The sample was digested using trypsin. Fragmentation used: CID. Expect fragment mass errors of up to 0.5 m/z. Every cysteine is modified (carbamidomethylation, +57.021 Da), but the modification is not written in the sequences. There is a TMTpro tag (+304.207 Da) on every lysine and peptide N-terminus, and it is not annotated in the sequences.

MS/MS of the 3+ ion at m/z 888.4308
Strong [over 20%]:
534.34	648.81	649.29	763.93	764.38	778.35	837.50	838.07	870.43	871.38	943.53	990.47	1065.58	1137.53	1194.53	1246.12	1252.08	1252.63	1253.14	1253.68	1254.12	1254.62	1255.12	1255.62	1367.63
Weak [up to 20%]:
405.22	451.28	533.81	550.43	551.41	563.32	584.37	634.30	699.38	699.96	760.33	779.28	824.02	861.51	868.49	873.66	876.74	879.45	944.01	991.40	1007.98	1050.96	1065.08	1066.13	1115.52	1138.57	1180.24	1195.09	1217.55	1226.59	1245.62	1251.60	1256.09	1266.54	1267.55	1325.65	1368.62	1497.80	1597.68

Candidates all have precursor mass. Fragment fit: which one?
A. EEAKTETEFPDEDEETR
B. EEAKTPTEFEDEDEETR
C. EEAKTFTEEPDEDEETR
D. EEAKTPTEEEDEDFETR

The answer is EEAKTETEFPDEDEETR, option A.

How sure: very high
Fragment matches: y3 405.22, b4++ 533.81, y4 534.34, b2 563.32, b5++ 584.37, b6++ 648.81, y5 649.29, b7++ 699.38, y6-H2O 760.33, b8++ 763.93, y6 778.35, y6 isotope 779.28, b9++ 837.50, b11++ 943.53, y8 990.47, y8 isotope 991.40, b12++ 1007.98, y15++ 1050.96, b13++ 1065.58, y16++ 1115.52, y9 1137.53, y9 isotope 1138.57, b15++ 1194.53, y10 1266.54, y10 isotope 1267.55, y11 1367.63, y11 isotope 1368.62, y13 1597.68